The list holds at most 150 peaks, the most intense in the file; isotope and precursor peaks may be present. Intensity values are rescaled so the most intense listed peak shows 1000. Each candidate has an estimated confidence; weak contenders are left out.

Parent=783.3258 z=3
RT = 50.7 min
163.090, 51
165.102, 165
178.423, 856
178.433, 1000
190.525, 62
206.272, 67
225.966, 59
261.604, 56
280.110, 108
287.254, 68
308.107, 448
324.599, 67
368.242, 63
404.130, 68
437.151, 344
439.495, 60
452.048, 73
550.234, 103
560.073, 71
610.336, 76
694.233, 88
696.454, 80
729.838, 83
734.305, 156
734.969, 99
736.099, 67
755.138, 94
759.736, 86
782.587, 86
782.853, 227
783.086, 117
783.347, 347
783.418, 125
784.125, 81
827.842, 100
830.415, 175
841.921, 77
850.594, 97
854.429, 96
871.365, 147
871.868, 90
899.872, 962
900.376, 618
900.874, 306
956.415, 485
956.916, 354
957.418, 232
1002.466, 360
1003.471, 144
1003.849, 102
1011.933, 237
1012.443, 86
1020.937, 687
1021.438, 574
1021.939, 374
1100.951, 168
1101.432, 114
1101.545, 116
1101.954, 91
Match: FC[Carbamidomethyl]EIGSDDC[Carbamidomethyl]YVGDGYSYRGK
Match probability: 99%
Other contenders: none found
Modified residues: carbamidomethylation on C2 and carbamidomethylation on C9
Molecular formula: C100H142N26O36S2
Calculated mass: 2346.9521 Da
Error: +1.5 ppm
Intensity explained: 61%
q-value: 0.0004
Source protein: Factor VII-activating protease (HABP2, Q14520)
Neutral mass: 2346.956 Da
Order not fixed by the main ion series: D7-Y10, G12-D13, G14-Y15, S16-G19
Peaks accounted for:
| m/z | ion |
|---|---|
| 610.336 | y5 |
| 830.415 | y7 |
| 1002.466 | y9 |
| 1101.545 | y10 |
| 827.842 | y14^2 |
| 871.365 | y15^2 |
| 899.872 | y16^2 |
| 956.415 | y17^2 |
| 1020.937 | y18^2 |
| 1100.951 | y19^2 |
| 734.305 | y19^3 |
| 308.107 | b2 |
| 437.151 | b3 |
| 550.234 | b4 |
| 1101.432 | b19^2 |
| 1011.933 | y18-H2O^2 |
| 280.110 | a2 |
| 871.868 | y15^2 13C |
| 900.376 | y16^2 13C |
| 900.874 | y16^2 13C2 |
| 956.916 | y17^2 13C |
| 957.418 | y17^2 13C2 |
| 1003.471 | y9 13C |
| 1012.443 | y18-H2O^2 13C |
| 1021.438 | y18^2 13C |
| 1021.939 | y18^2 13C2 |

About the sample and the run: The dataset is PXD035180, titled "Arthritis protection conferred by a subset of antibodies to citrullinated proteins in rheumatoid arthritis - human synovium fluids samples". Sample origin: Homo sapiens. Sample details: material: synovial fluid, immunoprecipitated; clinical group: rheumatoid arthritis. Enzyme: trypsin. Fragmentation: HCD; instrument: Orbitrap Fusion Lumos.